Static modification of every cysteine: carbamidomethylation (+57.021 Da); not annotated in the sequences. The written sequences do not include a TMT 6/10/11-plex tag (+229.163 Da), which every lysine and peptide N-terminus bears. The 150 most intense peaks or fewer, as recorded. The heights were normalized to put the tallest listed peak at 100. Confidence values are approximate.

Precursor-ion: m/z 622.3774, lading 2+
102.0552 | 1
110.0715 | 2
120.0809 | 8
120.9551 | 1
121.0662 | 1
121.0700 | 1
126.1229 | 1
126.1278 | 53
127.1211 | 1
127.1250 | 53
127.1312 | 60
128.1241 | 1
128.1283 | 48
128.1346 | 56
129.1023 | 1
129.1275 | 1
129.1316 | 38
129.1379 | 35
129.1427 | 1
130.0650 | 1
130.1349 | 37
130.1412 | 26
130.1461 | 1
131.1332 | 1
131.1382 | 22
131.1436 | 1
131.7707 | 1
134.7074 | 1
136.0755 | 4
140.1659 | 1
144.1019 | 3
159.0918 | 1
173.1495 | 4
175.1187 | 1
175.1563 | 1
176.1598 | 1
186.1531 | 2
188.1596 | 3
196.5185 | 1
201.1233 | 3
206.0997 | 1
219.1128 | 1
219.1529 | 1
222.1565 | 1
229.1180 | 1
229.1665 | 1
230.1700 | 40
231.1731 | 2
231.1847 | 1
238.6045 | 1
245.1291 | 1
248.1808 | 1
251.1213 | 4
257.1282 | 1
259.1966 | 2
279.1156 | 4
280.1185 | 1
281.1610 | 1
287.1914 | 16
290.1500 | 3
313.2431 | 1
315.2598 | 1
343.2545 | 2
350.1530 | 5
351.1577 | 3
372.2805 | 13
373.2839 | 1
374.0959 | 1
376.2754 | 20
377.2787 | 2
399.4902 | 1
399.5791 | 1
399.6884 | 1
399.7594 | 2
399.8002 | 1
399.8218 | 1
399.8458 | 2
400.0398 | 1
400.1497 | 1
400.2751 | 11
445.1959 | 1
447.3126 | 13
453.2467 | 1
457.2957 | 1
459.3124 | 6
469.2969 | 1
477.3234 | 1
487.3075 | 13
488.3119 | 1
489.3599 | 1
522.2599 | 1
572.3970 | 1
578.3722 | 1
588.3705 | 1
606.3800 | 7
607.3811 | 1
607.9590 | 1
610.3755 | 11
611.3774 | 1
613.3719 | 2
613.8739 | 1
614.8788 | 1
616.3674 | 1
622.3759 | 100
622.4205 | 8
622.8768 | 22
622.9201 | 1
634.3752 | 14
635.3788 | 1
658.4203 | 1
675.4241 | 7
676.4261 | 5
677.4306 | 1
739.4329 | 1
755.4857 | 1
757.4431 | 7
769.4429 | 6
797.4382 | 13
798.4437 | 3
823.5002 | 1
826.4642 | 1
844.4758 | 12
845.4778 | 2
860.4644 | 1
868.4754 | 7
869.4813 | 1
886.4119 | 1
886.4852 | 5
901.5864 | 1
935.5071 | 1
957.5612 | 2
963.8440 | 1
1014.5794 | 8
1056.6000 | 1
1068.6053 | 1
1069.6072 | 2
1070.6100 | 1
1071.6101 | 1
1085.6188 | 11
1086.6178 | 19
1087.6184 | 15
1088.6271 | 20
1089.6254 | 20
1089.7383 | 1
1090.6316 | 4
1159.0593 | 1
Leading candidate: GLSFYAK
Confidence: secure
Mods: only the fixed ones; Monoisotopic mass: 1242.7378 Da; Matched intensity: 80%; Bonds covered: 6 of 6; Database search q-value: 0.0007; Order not shown by the fragments: none
Ion assignments: precursor^2 = 622.3759, tag reporter = 127.1312, tag reporter = 128.1346, tag reporter = 127.1250, tag reporter = 126.1278, tag reporter = 128.1283, cleaved tag = 230.1700, tag reporter = 129.1316, tag reporter = 130.1349, tag reporter = 129.1379, tag reporter = 130.1412, precursor^2 13C = 622.8768, tag reporter = 131.1382, y1 = 376.2754, b1 = 287.1914, b4 = 634.3752, a2 = 372.2805, b3 = 487.3075, y2 = 447.3126, b5 = 797.4382, y5 = 844.4758, b2 = 400.2751, y3 = 610.3755, immonium F = 120.0809, b6 = 868.4754, a4 = 606.3800, y4 = 757.4431, a5 = 769.4429, a3 = 459.3124, immonium Y = 136.0755, b5 13C = 798.4437, LS internal = 201.1233, precursor-H2O^2 = 613.3719, y5 13C = 845.4778, y6 = 957.5612, a1 = 259.1966, y1 13C = 377.2787, cleaved tag 13C = 231.1731, b4 13C = 635.3788, tag reporter = 127.1211, b4-H2O = 616.3674, tag reporter = 128.1241, tag reporter = 126.1229, b6 13C = 869.4813, precursor-H2O^2 13C = 613.8739, tag reporter = 129.1275, b3 13C = 488.3119, tag reporter = 130.1461, tag reporter = 131.1436, b3-H2O = 469.2969, a2 13C = 373.2839, a4 13C = 607.3811, tag reporter = 131.1332, y4-H2O = 739.4329, tag reporter = 129.1427, y3 13C = 611.3774, y5-H2O = 826.4642

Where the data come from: The sample analysed here came from Rattus norvegicus. For digestion, trypsin was used. Measured on Q Exactive (HCD).